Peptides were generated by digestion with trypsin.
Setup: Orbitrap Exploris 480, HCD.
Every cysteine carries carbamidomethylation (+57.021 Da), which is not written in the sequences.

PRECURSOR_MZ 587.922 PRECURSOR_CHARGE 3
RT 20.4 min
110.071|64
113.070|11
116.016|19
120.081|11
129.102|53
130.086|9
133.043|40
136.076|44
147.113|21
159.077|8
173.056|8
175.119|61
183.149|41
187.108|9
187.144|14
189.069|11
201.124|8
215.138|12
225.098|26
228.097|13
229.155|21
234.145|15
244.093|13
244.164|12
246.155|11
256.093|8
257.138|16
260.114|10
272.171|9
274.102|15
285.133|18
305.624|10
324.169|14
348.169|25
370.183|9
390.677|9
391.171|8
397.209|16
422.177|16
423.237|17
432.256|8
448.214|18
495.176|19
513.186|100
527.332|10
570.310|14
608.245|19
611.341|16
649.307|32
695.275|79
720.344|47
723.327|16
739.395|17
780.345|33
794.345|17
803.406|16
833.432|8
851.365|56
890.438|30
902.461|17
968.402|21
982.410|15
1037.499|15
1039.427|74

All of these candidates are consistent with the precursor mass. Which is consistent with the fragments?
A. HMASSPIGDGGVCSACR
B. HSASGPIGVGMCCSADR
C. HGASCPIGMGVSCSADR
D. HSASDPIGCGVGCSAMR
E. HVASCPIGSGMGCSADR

C: HGASCPIGMGVSCSADR. b and y ion matches: 1 for A, 4 for B, 14 for C, 5 for D and 3 for E.

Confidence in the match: 99%
Peak annotations:
110.07 imm. H
133.04 imm. C(cam)
159.08 internal AS
175.12 y1
187.11 internal VS
189.07 internal GM
256.09 internal SAD-H2O
274.10 internal SAD
305.62 b6++
390.68 b8++
448.21 y4
495.18 b5-H2O
513.19 b5
608.25 y5
695.28 y6
723.33 b7
780.35 b8
794.35 y7
851.37 y8
968.40 b10
982.41 y9
1039.43 y10
Likely also present: CVECGCCIAGCGTVR/3 at m/z 586.90, with y4 432.26, y6 649.31, y7 720.34, y8 833.43